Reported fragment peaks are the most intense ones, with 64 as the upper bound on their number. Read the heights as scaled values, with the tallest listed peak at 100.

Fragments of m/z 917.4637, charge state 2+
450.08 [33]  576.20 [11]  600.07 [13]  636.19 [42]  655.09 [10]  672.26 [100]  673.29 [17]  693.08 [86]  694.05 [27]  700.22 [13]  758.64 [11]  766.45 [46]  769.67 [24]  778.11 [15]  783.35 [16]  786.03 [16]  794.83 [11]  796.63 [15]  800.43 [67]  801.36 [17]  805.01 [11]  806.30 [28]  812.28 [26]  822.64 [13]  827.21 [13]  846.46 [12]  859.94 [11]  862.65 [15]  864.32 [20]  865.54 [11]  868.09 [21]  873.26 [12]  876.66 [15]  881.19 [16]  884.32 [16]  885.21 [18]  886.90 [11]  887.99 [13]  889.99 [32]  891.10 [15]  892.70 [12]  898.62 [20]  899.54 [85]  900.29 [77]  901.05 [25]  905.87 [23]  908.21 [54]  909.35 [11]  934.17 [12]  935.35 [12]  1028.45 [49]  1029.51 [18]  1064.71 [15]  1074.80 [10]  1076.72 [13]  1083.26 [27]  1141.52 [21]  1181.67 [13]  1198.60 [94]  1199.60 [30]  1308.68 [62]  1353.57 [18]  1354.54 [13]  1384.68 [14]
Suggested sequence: (ac)-MEFWGLEVKPNQSVK (0.99)
Modifications: acetylation on the N-terminus; Chemical formula: C84H128N20O24S; Matched intensity: 50%; Cleavages seen: 8 of 14; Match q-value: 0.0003; Observed mass: 1832.913 Da
Fragment matches: 672.26 y_6; 1198.60 y_11; 693.08 b_5 or y_12++; 899.54 y_8; 800.43 y_7; 908.21 p-H2O++; 1028.45 y_9; 766.45 y_13++; 636.19 b_4; 450.08 b_3; 1199.60 y_11 M+1; 806.30 b_6; 1141.52 y_10; 1029.51 y_9 M+1; 673.29 y_6 M+1; 801.36 y_7 M+1; 783.35 y_7-NH3; 1384.68 y_12

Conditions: The peptides come from proteins digested with trypsin. Fragmentation mode: CID. Expect fragment mass errors of up to 0.5 m/z.